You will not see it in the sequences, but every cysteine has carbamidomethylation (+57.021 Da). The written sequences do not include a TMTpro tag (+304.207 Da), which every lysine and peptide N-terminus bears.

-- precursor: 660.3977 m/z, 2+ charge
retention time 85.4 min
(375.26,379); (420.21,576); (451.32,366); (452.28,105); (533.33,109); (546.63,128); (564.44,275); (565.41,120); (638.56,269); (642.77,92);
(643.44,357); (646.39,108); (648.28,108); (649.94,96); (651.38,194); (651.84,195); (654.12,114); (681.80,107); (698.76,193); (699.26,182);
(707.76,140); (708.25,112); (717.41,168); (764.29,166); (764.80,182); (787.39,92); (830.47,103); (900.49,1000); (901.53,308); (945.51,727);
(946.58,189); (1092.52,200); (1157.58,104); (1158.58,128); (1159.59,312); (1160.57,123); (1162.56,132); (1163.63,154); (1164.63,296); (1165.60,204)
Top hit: DILAIDISR (very strong, 99%)
Molecular formula: C52[13C]7H103N13[15N]2O18
Precursor error: +2.1 ppm
Share of listed intensity explained: 44%
Backbone bonds with an ion: 6 of 8
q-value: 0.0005
From protein: Extracellular matrix protein 1 (ECM1, A0A5K1UPK1)
Residues: 435-443
Taxon: Macaca mulatta
Precursor neutral mass: 1318.781 Da
Stretches of unproven order: I7-R9
Annotated peaks:
* 900.49 = y8
* 945.51 = b6
* 420.21 = b1
* 375.26 = y3
* 901.53 = y8 M+1
* 651.38 = parent-H2O 2+
* 946.58 = b6 M+1
* 717.41 = b4
* 533.33 = b2
* 646.39 = b3
* 830.47 = b5
* 787.39 = y7

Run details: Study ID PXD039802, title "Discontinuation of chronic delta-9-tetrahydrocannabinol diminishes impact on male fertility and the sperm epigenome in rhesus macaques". The sample was prepared from Macaca mulatta. Sample conditions: run type: fraction series; material: seminal fluid; mixed conditions: pre-THC, moderate THC, heavy THC and post-discontinuation samples plus pooled reference. Protein cleavage by trypsin. These spectra were measured on Orbitrap Fusion. Fragments were measured at unit resolution, so match them within 0.5 m/z.